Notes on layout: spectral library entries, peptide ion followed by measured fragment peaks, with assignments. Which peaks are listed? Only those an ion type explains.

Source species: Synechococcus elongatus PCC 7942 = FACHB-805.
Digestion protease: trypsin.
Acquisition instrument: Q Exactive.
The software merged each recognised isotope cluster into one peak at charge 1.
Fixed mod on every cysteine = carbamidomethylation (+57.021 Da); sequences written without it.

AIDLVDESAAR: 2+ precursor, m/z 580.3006
157.1336 100 a2
158.0921 4 y1-NH3
175.1190 17 y1
185.1289 37 b2
201.1235 17 ID-CO internal
229.1170 16 ID internal
245.0764 2 DE internal
246.1557 5 y2
300.1551 74 b3
328.1862 4 DLV internal
385.2413 7 a4
404.2251 15 y4
413.2385 5 b4
515.2538 2 y5-H2O
533.2681 27 y5
648.2941 59 y6
747.3637 45 y7
860.4476 15 y8
975.4733 64 y9
Posterior probability: 99%

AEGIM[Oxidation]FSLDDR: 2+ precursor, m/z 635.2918
120.0810 100 F immonium
143.1183 17 GI-CO internal
158.0928 7 y1-NH3
171.1128 9 GI internal
173.0926 16 a2
175.1193 26 y1
201.0872 17 b2
201.1245 2 SL internal
207.1131 8 FS-CO internal
235.1090 4 FS internal
258.1084 25 b3
290.1461 23 y2
318.1472 6 GIM[Oxidation] internal
605.2904 20 y5
752.3541 28 y6
835.3945 23 y7-CH4SO
899.3942 9 y7
Posterior probability: 99%

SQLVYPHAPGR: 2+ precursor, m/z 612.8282
112.0870 8 R-NH3 immonium
136.0755 41 Y immonium
158.0928 15 y1-NH3
175.1190 35 y1
185.1647 37 LV-CO internal
198.0870 7 b2-H2O
213.1596 17 LV internal
216.0975 100 b2
235.1200 14 PH internal
329.1848 39 b3
634.3387 65 y6
797.4066 30 y7
Posterior probability: 99%